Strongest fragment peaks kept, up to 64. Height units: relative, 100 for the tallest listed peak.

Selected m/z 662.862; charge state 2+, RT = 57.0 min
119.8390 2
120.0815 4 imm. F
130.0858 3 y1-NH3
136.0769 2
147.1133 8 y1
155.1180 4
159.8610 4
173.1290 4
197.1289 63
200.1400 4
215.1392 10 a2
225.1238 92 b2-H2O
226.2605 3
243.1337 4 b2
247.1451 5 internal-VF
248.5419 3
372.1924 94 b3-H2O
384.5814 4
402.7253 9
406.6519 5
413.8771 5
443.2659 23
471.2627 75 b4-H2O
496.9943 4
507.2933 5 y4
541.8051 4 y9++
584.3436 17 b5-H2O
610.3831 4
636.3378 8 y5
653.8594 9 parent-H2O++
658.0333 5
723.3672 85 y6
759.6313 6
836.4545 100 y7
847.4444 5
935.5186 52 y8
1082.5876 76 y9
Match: (ac)-TVFVLSENFVK - 99%
Mods: acetylation on the N-terminus
Taxon: Homo sapiens
Observed mass: 1323.709 Da
Residues the ladder does not order: T1-V2, N8-V10

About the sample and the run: Sample: Homo sapiens. Proteolysis: trypsin. Fragmentation: HCD.